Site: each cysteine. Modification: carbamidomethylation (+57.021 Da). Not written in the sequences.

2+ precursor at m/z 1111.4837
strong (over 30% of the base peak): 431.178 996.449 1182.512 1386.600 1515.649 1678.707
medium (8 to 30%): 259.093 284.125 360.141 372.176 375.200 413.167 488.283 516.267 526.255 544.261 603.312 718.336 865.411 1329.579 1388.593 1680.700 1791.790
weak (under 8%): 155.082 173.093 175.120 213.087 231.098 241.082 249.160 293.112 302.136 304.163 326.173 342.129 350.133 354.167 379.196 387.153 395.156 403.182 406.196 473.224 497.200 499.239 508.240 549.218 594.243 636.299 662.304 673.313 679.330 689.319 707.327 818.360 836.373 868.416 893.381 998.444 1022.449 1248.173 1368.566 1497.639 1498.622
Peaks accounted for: y1 (175.120), y2 (304.163), y3 (375.200), y4 (488.283), y5 (603.312), y6 (718.336), y7 (865.411), y8 (996.449), y10 (1182.512), y11 (1329.579), y12 (1386.600), y13 (1515.649), y14 (1678.707), y15 (1791.790), b2 (173.093), b3 (302.136), b4 (431.178), b5 (544.261), b6 (707.327), b7 (836.373), b8 (893.381), y13-18 (1497.639), y13-17 (1498.622), b2-18 (155.082), b3-18 (284.125), b4-18 (413.167), b5-18 (526.255), b6-18 (689.319), b7-18 (818.360), b9-18 (1022.449), a4 (403.182), a5 (516.267), a6 (679.330), int TE-18 (213.087), int TE (231.098), int EE-18 (241.082), int EE (259.093), int YE (293.112), int TEE-18 (342.129), int YEG (350.133), int EEI-18 (354.167), int TEE (360.141), int EEI (372.176), int EIY (406.196), int TEEI (473.224)
Leading candidate: ATEEIYEGFADMFDDLAER
Conf.: 99%
Formula: C97H140N22O36S
Calculated monoisotopic mass: 2220.9521 Da
Bond coverage: 16 of 18
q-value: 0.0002
Protein match: DNA protection during starvation protein (dps, Q9ZMJ1)
Residues: 39-57
Observed mass: 2220.953 Da
Residues the ladder does not order: A1-T2, A10-D11

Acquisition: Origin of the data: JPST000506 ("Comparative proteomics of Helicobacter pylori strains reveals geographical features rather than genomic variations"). Sample conditions: organism: Helicobacter pylori. Digestion: trypsin.